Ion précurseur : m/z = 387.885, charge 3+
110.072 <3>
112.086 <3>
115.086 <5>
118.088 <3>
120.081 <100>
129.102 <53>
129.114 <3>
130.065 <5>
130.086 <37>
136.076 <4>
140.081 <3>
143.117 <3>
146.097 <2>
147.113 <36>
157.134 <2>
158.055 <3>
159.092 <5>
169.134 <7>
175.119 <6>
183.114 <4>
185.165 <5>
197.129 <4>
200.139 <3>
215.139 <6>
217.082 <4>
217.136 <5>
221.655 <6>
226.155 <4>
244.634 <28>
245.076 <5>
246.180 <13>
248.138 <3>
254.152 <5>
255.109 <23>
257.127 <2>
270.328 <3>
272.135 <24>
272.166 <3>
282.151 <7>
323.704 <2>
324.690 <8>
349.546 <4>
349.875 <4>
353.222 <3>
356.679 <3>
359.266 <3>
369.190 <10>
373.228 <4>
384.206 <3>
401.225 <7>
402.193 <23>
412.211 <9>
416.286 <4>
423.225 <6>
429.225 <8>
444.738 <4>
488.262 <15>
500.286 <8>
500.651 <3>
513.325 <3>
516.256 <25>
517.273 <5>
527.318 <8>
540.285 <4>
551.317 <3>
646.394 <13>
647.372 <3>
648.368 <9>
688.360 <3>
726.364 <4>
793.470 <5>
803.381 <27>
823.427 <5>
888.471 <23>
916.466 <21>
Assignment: DRPFFT[-18.0106]GLVK
Posterior probability: 90%
Mods: dehydration on T6
Elemental formula: C56H84N14O13
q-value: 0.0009
Measured neutral mass: 1160.633 Da
Order taken from the database: D1-R2, F5-T6
What each peak is:
imm. R-NH3	112.086
imm. F	120.081
y1-H2O	129.102
imm. R	129.114
y1-NH3	130.086
y1	147.113
y2	246.180
b2-NH3	255.109
b2	272.135
y6++	323.704
y3	359.266
b3	369.190
b7++	402.193
y4	416.286
a4	488.262
b4	516.256
y6	646.394
y7	793.470
b7	803.381
a8	888.471
b8	916.466

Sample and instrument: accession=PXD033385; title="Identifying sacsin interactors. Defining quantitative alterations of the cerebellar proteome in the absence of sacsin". The study covers Homo sapiens and Mus musculus. Recorded for this sample: strain: C57BL/6; material: cerebellum; genotype: wild type; extract: whole tissue lysate (8 M urea); method: Orbitrap Exploris 480. The digestion used trypsin. Fragmented by HCD.